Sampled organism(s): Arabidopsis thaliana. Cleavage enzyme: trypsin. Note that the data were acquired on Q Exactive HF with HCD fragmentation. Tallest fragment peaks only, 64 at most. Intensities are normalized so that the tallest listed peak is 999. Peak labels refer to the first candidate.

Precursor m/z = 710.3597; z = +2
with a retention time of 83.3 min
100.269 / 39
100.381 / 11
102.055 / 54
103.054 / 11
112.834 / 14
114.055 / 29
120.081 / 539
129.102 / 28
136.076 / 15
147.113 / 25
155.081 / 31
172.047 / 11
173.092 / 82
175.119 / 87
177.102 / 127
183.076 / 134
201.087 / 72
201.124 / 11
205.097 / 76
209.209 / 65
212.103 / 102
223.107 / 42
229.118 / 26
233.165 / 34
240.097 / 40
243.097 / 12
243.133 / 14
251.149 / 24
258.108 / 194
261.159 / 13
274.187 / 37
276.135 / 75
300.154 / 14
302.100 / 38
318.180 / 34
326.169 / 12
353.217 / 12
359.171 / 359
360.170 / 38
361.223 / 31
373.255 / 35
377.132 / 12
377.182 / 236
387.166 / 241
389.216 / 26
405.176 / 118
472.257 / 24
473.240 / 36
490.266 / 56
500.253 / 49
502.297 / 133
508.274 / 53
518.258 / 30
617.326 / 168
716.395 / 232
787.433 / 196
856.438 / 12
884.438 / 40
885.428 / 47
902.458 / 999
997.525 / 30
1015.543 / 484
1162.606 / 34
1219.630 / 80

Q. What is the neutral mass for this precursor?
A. The value is 1418.705 Da, the product of (m/z − 1.00728) and 2.

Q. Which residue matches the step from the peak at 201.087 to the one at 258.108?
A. The match is glycine (G): gap 57.021, residue mass 57.021.

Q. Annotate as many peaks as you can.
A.
175.119	y1
274.187	y2
373.255	y3
502.297	y4
617.326	y5
716.395	y6
787.433	y7
902.458	y8
1015.543	y9
508.274	y9++
1162.606	y10
1219.630	y11
201.087	b2
258.108	b3
405.176	b4
518.258	b5
884.438	y8-H2O
885.428	y8-NH3
997.525	y9-H2O
183.076	b2-H2O
240.097	b3-H2O
387.166	b4-H2O
500.253	b5-H2O
102.055	a1
173.092	a2
377.182	a4
490.266	a5
177.102	int. GF-CO
201.124	int. LN[+0.9840]-CO
205.097	int. GF
229.118	int. LN[+0.9840]
233.165	int. FL-CO
261.159	int. FL
276.135	int. AGF
300.154	int. LN[+0.9840]A
318.180	int. GFL
389.216	int. AGFL
120.081	imm F

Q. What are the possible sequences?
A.
1. EAGFLN[+0.9840]AVDEVVR, probability 99%

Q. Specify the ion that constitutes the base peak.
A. m/z 902.458 corresponds to y8, i.e. the last 8 residues (NAVDEVVR), charge 1+.